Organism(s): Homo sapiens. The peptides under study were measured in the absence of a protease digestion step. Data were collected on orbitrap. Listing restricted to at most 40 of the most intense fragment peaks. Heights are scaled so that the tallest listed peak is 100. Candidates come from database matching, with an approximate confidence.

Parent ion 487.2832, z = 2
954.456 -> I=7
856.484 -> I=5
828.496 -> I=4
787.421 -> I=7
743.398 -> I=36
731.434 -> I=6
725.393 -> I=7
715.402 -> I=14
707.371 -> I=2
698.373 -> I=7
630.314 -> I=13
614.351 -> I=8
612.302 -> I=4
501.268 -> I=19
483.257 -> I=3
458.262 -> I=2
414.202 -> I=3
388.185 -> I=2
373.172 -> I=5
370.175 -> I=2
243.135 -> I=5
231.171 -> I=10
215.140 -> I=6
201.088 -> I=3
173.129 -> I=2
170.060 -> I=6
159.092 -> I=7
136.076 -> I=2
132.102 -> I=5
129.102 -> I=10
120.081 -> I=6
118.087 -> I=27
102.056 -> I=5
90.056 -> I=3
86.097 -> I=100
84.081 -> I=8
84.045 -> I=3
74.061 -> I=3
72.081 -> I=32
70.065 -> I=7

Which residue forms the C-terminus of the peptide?
V = valine.

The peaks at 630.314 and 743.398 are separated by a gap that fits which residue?
It works out to 113.084, which fits leucine or isoleucine (L/I) (residue mass 113.084).

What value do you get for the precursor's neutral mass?
972.552 Da, obtained as 2 × (m/z − 1.00728).

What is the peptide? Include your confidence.
LEKSGDLLV (prob. 99%)

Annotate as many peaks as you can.
118.087 is y1, 231.171 is y2, 731.434 is y7, 243.135 is b2, 458.262 is b4, 630.314 is b6, 743.398 is b7, 856.484 is b8, 612.302 is b6-H2O, 725.393 is b7-H2O, 215.140 is a2, 715.402 is a7, 373.172 is int. SGDL, 388.185 is int. KSGD, 72.081 is imm V, 84.045 is imm E-H2O, 84.081 is imm K-NH3, 86.097 is imm L/I, 102.056 is imm E